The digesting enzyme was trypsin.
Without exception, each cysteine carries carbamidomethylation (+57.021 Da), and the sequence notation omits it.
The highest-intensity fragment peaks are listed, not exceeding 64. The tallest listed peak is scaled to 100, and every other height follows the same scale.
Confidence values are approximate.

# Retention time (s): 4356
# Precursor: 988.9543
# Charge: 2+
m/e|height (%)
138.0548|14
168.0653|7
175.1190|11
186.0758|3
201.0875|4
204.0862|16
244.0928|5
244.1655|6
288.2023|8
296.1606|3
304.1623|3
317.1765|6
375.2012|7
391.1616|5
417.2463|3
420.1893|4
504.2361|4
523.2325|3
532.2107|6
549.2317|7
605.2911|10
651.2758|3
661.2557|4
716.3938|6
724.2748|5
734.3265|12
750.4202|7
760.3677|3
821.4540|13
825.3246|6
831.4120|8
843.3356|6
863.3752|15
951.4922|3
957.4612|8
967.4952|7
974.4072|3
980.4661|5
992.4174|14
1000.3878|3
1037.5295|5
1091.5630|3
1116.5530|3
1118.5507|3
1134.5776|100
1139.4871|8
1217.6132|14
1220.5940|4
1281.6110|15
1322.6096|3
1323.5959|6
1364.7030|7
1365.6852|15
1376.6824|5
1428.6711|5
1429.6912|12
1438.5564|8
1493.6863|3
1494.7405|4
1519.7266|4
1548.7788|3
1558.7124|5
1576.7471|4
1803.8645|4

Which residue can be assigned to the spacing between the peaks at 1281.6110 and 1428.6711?
Gap 147.0601: phenylalanine (F), residue mass 147.0684.

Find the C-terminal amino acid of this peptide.
R = arginine.

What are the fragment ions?
175.1190 = y1 +R, 288.2023 = y2 +L, 417.2463 = y3 +E, 750.4202 = y6 +GYL, 821.4540 = y7 +A, 1037.5295 = y9 +SE, 1134.5776 = y10 +P, 1281.6110 = y11 +M[+15.9949], 1428.6711 = y12 +F, 420.1893 = b4, 549.2317 = b5 +E, 843.3356 = b7 +FM[+15.9949], 1217.6132 = y11-CH4SO, 532.2107 = b5-NH3, 825.3246 = b7-H2O, 391.1616 = int FNE

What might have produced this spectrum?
{"TGFNEFM[+15.9949]PSEAGYLELR": "almost certain"}

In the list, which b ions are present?
b4, b5 and b7.

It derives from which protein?
P-loop containing nucleoside triphosphate hydrolase protein (SMACR_08099, A0A8S8ZKT5), residues 168 to 184.

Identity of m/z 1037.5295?
The ion y9 gives the peak at m/z 1037.5295; it corresponds to the last 9 residues (SEAGYLELR), charge 1+.

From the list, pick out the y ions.
y1, y2, y3, y6, y7, y9, y10, y11 and y12.